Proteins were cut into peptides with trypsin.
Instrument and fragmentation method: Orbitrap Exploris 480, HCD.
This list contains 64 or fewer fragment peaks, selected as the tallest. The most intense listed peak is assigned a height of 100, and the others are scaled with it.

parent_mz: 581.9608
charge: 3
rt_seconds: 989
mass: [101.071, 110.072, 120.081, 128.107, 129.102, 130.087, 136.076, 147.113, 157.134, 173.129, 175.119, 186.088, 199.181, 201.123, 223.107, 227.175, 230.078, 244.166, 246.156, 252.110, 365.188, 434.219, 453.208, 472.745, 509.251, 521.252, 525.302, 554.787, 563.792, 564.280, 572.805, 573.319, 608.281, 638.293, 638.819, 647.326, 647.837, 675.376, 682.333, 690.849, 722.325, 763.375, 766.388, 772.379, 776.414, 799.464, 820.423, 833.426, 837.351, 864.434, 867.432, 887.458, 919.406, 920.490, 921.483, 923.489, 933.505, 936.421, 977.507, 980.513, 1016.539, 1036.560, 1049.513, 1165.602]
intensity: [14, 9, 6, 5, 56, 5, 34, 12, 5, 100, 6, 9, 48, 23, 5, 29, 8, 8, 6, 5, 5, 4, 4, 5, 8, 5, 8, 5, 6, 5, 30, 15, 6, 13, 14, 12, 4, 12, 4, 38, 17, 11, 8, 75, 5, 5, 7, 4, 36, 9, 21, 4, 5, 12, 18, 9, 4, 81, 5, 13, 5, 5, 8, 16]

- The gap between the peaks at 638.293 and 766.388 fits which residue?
  It works out to 128.095, which fits lysine (K) (residue mass 128.095).

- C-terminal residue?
  R (arginine).

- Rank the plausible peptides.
  TVYSQGQLTKENYGR - 99%

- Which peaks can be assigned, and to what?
  101.071 imm Q, 136.076 imm Y, 173.129 a_2, 175.119 y_1, 186.088 int. QG, 201.123 b_2, 434.219 y_7^2, 509.251 y_4, 554.787 y_9^2, 638.293 y_5, 638.819 y_11-NH3^2, 647.326 y_11^2, 682.333 y_12-NH3^2, 690.849 y_12^2, 763.375 y_13-H2O^2, 766.388 y_6, 772.379 y_13^2, 867.432 y_7, 980.513 y_8, 1165.602 y_10

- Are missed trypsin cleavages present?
  1 skipped, after K10.

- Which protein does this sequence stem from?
  Sulfatase (Celly_0452, F0R9G5, Cellulophaga lytica), residues 409 to 423.